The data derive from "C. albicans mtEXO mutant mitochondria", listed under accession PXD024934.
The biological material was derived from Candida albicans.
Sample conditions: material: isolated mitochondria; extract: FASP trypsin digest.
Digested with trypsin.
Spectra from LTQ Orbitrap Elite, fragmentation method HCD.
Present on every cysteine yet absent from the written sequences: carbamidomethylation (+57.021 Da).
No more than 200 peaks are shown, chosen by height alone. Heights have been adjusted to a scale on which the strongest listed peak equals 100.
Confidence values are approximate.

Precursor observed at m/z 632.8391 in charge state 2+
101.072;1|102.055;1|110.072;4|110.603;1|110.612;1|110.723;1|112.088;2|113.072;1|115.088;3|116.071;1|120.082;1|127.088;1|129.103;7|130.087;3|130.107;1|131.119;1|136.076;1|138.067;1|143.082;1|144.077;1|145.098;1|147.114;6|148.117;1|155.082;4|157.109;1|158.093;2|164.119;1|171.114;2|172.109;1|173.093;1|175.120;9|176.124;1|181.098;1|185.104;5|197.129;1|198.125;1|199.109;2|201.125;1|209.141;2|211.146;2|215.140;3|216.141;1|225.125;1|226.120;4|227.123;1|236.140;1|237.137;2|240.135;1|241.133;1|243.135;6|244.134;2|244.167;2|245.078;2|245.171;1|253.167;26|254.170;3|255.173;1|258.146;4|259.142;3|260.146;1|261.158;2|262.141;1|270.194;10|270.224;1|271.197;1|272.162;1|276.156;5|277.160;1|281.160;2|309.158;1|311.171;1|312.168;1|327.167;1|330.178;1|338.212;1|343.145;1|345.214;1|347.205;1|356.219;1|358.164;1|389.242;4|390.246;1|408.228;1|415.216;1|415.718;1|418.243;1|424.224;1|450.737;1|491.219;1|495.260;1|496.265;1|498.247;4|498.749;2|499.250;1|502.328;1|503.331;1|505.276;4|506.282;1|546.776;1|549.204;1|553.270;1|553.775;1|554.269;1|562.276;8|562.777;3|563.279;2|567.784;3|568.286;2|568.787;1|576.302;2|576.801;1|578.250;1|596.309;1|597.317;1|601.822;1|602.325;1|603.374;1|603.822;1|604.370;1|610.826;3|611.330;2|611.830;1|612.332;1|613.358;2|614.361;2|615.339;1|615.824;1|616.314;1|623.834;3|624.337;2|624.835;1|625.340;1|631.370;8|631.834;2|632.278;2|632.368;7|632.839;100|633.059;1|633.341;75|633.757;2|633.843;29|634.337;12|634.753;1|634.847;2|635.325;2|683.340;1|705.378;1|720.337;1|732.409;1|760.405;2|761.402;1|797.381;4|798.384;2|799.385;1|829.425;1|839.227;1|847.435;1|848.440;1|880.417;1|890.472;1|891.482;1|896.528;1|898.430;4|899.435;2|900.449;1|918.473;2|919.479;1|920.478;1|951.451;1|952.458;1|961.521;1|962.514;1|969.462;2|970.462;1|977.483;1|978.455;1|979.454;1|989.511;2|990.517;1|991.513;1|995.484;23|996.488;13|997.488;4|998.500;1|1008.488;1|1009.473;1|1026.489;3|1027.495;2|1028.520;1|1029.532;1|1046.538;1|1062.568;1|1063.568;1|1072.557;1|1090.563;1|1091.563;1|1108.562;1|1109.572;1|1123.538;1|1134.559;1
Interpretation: IRPTYESAATR (0.99)
Backbone bonds with an ion: 9 of 10
Protein: Carnitine O-acetyltransferase, mitochondrial (CAT2, Q5AMQ5)
Position in protein: 452-462
Organism: Candida albicans
Observed mass: 1263.664 Da
Residues whose order the peaks leave open: Y5-E6
Ions assigned:
| m/z | ion |
|---|---|
| 175.120 | y1 |
| 347.205 | y3 |
| 418.243 | y4 |
| 505.276 | y5 |
| 797.381 | y7 |
| 898.430 | y8 |
| 995.484 | y9 |
| 498.247 | y9 2+ |
| 576.302 | y10 2+ |
| 270.194 | b2 |
| 760.405 | b6 |
| 847.435 | b7 |
| 424.224 | b7 2+ |
| 918.473 | b8 |
| 989.511 | b9 |
| 495.260 | b9 2+ |
| 1090.563 | b10 |
| 157.109 | y1-H2O |
| 158.093 | y1-NH3 |
| 259.142 | y2-NH3 |
| 330.178 | y3-NH3 |
| 244.134 | y5-H2O 2+ |
| 616.314 | y6-H2O |
| 880.417 | y8-H2O |
| 977.483 | y9-H2O |
| 978.455 | y9-NH3 |
| 1134.559 | y10-NH3 |
| 567.784 | y10-NH3 2+ |
| 253.167 | b2-NH3 |
| 829.425 | b7-H2O |
| 415.216 | b7-H2O 2+ |
| 450.737 | b8-H2O 2+ |
| 1072.557 | b10-H2O |
| 732.409 | a6 |
| 961.521 | a9 |
| 1062.568 | a10 |
| 623.834 | precursor-H2O 2+ |
| 632.839 | precursor 2+ |
| 145.098 | int. AT-CO |
| 155.082 | int. AT-H2O |
| 171.114 | int. PT-CO |
| 173.093 | int. AT |
| 181.098 | int. PT-H2O |
| 199.109 | int. PT |
| 491.219 | int. PTYE |
| 578.250 | int. PTYES |
| 102.055 | Imm-E |
| 112.088 | Imm-R-NH3 |
| 136.076 | Imm-Y |
| 176.124 | y1 M+1 |
| 254.170 | b2-NH3 M+1 |
| 255.173 | b2-NH3 M+2 |
| 260.146 | y2-NH3 M+1 |
| 271.197 | b2 M+1 |
| 415.718 | b7-H2O 2+ M+1 |
| 498.749 | y9 2+ M+1 |
| 499.250 | y9 2+ M+2 |
| 506.282 | y5 M+1 |
| 568.286 | y10-NH3 2+ M+1 |
| 568.787 | y10-NH3 2+ M+2 |
| 576.801 | y10 2+ M+1 |
| 624.337 | precursor-H2O 2+ M+1 |
| 624.835 | precursor-H2O 2+ M+2 |
| 625.340 | precursor-H2O 2+ M+3 |
| 633.341 | precursor 2+ M+1 |
| 633.843 | precursor 2+ M+2 |
| 761.402 | b6 M+1 |
| 798.384 | y7 M+1 |
| 799.385 | y7 M+2 |
| 848.440 | b7 M+1 |
| 899.435 | y8 M+1 |
| 919.479 | b8 M+1 |
| 920.478 | b8 M+2 |
| 979.454 | y9-NH3 M+1 |
| 990.517 | b9 M+1 |
| 991.513 | b9 M+2 |
| 996.488 | y9 M+1 |
| 997.488 | y9 M+2 |
| 998.500 | y9 M+3 |
| 1063.568 | a10 M+1 |
| 1091.563 | b10 M+1 |
Further peaks fit a co-eluting peptide: AAPGATNSTSFNK (2+), giving b2 143.082, y1 147.114, b3 240.135, y2 261.158, y3 408.228, y5 596.309, y6 683.340, y10 1026.489, y11 1123.538